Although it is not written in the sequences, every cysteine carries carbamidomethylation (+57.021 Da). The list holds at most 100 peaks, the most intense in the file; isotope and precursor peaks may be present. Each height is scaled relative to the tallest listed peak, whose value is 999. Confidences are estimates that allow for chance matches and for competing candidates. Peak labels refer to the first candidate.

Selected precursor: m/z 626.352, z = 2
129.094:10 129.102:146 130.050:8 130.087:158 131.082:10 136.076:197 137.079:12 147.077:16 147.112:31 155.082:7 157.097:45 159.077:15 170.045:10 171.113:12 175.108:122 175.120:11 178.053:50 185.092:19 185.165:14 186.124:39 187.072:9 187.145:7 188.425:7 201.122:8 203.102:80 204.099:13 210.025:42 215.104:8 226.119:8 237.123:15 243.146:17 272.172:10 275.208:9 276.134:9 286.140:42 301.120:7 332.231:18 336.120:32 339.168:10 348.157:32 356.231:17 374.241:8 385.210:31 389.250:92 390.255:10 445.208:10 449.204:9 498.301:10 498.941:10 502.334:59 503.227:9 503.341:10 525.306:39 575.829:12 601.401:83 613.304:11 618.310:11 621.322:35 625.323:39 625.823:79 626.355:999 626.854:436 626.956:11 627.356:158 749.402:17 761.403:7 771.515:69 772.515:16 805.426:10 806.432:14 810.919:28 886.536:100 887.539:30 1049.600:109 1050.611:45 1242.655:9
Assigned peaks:
ion	m/z
y1	147.112
y2	275.208
y3	332.231
y4	389.250
y5	502.334
y6	601.401
y8	771.515
y9	886.536
y10	1049.600
y10++	525.306
y11++	575.829
b2	203.102
y1-H2O	129.102
y1-NH3	130.087
b2-H2O	185.092
b3-H2O	348.157
a2	175.108
precursor++	626.355
int GI	171.113
int GK	186.124
int GGK	243.146
int DGI	286.140
int YDG	336.120
int IGGK	356.231
int DGIV	385.210
int YDGI	449.204
immonium Y	136.076
immonium Y isotope	137.079
y4 isotope	390.255
y5 isotope	503.341
precursor++ isotope	626.854
precursor++ 2nd isotope	627.356
y8 isotope	772.515
y9 isotope	887.539
y10 isotope	1050.611
Likeliest peptide: TTYDGIVIGGKK (near certain)
PTMs: none
Elemental formula: C56H94N14O18
Calculated mass: 1250.6871 Da
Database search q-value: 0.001
Order not fixed by the main ion series: G5-I6

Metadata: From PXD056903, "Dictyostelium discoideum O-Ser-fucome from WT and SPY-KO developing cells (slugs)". The sample under study is from Dictyostelium discoideum. Sample details: strain: AX3; genotype: wild type; treatment: immunoprecipitation with anti-O-Ser-fucose antibody; extract: anti-FOS immunoprecipitate. Protein cleavage by trypsin. Fragmentation: HCD; instrument: Q Exactive Plus.